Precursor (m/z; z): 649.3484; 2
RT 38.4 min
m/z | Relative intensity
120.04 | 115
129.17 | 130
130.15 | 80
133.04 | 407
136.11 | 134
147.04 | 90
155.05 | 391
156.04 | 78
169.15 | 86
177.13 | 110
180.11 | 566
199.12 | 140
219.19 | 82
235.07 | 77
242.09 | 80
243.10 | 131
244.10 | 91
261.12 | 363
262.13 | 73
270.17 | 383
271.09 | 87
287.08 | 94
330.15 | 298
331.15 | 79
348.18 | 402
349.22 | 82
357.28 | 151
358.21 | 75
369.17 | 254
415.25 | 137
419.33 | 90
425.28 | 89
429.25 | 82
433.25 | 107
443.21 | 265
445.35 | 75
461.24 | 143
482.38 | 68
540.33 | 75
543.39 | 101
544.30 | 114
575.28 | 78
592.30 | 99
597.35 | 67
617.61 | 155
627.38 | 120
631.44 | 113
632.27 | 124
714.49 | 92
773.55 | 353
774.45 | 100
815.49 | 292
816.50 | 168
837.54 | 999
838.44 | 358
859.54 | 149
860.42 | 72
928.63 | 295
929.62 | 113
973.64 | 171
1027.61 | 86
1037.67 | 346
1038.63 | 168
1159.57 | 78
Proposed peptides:
  IM[Oxidation]SIPTVM[Oxidation]VFK: 0.98
Modified residues: oxidation on M2 and oxidation on M8
Formula: C59H100N12O16S2
Theoretical neutral mass: 1296.6822 Da
Error: +0.1 ppm
Matched intensity: 36%
Backbone bonds with an ion: 4 of 10
Source protein: Thioredoxin (Ccel_2211, B8I4P9)
Position in protein: 73-83
Organism: Ruminiclostridium cellulolyticum
Peak assignments:
* 120.04 = immonium F
* 129.17 = y1-H2O
* 147.04 = y1
* 243.10 = b2-H2O
* 261.12 = b2
* 330.15 = b3-H2O
* 348.18 = b3
* 419.33 = y7^2
* 433.25 = a4
* 443.21 = b4-H2O
* 461.24 = b4
* 837.54 = y7
* 838.44 = y7 isotope
* 1037.67 = y9
* 1038.63 = y9 isotope

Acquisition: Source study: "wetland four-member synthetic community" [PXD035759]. Sample details: organism: Ruminiclostridium cellulolyticum + Desulfovibrio vulgaris + Methanospirillum hungatei + Methanosaeta concilii; strain: H10 + Hildenborough + JF-1 + GP6; material: cells (quad-culture cell pellet); medium: modified VM medium with 10 g/L cellulose. Digest: trypsin. How were the spectra acquired? On LTQ Orbitrap Elite, using HCD. Expect fragment mass errors of up to 0.5 m/z.